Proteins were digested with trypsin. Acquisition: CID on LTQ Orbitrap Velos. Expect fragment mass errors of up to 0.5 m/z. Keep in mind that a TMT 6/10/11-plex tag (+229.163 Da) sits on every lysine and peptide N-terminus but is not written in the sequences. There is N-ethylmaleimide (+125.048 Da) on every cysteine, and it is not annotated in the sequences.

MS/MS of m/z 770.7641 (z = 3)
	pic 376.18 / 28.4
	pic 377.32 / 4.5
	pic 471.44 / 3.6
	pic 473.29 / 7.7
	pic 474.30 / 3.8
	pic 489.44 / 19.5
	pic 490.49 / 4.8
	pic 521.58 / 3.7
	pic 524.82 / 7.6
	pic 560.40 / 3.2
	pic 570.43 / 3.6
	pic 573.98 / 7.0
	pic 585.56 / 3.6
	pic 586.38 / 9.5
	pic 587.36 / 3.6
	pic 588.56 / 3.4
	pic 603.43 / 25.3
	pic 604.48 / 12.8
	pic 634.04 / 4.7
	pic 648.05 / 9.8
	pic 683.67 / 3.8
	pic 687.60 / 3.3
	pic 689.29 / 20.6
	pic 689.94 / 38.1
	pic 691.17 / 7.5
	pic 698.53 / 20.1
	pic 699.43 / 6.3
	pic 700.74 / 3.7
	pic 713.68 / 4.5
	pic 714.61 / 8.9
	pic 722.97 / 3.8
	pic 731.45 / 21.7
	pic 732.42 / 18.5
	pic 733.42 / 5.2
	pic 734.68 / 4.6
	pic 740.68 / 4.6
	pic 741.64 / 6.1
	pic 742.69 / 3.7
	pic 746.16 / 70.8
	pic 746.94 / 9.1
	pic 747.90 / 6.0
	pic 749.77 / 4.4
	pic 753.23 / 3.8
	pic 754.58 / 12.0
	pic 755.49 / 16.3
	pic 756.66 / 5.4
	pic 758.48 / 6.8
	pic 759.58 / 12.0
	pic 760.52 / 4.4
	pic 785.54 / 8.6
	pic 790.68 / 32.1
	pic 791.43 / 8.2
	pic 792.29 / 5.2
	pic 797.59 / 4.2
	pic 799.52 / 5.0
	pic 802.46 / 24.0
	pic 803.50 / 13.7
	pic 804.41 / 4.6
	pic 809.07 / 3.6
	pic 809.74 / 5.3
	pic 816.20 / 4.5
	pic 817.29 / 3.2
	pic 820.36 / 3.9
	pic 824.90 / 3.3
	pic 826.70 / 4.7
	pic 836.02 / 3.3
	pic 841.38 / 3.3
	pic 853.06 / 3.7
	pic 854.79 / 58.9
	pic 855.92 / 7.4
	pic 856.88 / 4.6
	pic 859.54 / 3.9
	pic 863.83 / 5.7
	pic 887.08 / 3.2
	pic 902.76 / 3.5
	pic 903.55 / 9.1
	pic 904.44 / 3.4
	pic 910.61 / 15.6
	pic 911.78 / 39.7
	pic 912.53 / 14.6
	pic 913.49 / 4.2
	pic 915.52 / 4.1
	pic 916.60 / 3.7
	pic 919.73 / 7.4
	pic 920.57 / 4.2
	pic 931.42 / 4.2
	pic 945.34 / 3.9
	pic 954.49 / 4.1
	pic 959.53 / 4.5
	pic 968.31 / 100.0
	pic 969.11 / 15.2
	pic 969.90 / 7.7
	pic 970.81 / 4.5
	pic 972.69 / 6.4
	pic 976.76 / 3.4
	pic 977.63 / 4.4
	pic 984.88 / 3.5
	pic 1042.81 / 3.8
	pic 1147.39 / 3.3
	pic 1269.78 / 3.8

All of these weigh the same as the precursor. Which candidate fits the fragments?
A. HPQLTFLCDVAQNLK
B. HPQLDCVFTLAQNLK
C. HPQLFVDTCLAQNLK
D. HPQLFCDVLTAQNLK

B; HPQLDCVFTLAQNLK. Matched fragment ions of the b and y series: 15 for A, 20 for B, 15 for C and 15 for D.

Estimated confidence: 99%
Identified fragments:
m/z 376.18: y(1)+
m/z 377.32: y(1)+ 13C
m/z 489.44: y(2)+
m/z 490.49: y(2)+ 13C
m/z 586.38: y(3)-NH3+
m/z 587.36: y(3)-NH3+ 13C
m/z 603.43: y(3)+
m/z 604.48: y(3)+ 13C
m/z 648.05: b(8)++
m/z 689.29: b(9)-H2O++
m/z 698.53: b(9)++
m/z 731.45: y(4)+
m/z 746.16: y(10)++
m/z 785.54: y(5)-NH3+
m/z 790.68: b(11)++
m/z 802.46: y(5)+
m/z 820.36: b(5)+
m/z 854.79: b(12)++
m/z 911.78: b(13)++
m/z 968.31: b(14)++